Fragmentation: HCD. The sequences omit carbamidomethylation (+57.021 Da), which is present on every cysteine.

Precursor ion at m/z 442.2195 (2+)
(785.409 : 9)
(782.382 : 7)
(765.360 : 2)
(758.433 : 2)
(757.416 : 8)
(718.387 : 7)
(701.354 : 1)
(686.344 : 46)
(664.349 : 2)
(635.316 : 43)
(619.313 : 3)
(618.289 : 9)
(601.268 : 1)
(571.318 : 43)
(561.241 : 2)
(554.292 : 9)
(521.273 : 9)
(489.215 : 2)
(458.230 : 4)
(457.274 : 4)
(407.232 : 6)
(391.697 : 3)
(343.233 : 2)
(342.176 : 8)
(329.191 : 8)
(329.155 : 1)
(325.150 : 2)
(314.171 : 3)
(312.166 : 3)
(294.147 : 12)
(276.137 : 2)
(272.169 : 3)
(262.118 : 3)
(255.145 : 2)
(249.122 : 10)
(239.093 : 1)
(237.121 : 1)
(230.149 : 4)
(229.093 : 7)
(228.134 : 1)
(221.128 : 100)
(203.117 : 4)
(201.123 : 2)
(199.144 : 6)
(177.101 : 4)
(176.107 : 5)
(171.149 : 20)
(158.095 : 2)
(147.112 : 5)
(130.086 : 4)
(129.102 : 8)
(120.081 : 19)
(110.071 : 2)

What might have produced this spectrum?
TFNNLM(ox)K (99%)

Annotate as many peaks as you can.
[(120.081, "immonium F"), (129.102, "y_1-H2O"), (130.086, "y_1-NH3"), (147.112, "y_1"), (221.128, "a_2"), (228.134, "int. NL"), (229.093, "int. NN"), (230.149, "y_2-CH4SO"), (249.122, "b_2"), (262.118, "int. FN"), (276.137, "y_2-H2O"), (294.147, "y_2"), (342.176, "int. NNL"), (343.233, "y_3-CH4SO"), (391.697, "y_6 2+"), (407.232, "y_3"), (457.274, "y_4-CH4SO"), (521.273, "y_4"), (571.318, "y_5-CH4SO"), (618.289, "y_5-NH3"), (635.316, "y_5"), (718.387, "y_6-CH4SO"), (765.360, "y_6-NH3"), (782.382, "y_6")]

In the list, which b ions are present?
b2.

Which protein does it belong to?
Acetyl-coenzyme A thioesterase (ACOT12, Q8WYK0), residues 153 to 159.

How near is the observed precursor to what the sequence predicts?
Referenced to the computed m/z of 442.2207, the error is -2.8 ppm.